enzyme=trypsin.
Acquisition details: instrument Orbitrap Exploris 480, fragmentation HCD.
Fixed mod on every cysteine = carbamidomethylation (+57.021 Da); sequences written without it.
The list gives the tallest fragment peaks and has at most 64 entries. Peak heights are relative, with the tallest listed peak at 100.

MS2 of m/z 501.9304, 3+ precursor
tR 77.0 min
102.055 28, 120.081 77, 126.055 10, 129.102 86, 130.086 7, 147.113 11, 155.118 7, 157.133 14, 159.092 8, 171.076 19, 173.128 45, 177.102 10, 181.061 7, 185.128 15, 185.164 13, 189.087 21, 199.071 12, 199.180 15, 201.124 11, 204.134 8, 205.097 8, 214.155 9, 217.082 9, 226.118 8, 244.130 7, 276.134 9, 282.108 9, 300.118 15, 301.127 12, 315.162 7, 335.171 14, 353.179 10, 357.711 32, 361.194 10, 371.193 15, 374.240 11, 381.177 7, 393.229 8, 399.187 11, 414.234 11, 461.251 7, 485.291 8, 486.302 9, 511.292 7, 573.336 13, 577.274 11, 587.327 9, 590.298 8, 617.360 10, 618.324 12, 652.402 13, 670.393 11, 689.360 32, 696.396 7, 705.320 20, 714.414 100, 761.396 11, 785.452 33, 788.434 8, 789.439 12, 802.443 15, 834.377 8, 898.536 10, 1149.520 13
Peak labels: E immonium (102.055); F immonium (120.081); y1-18 (129.102); y1-17 (130.086); y1 (147.113); W immonium (159.092); a2 (199.180); y3 (461.251); y4 (590.298); b6 (652.402); y5 (705.320); y6-18 (834.377); y9 (1149.520)
Top hit: LLKPEAFDEWQK
Certainty: 99%
Calculated monoisotopic mass: 1502.7769 Da
Precursor mass error: -5.0 ppm
Intensity explained: 29%
Neutral mass: 1502.769 Da
Residues whose order the peaks leave open: L1-K3, P4-A6, W10-Q11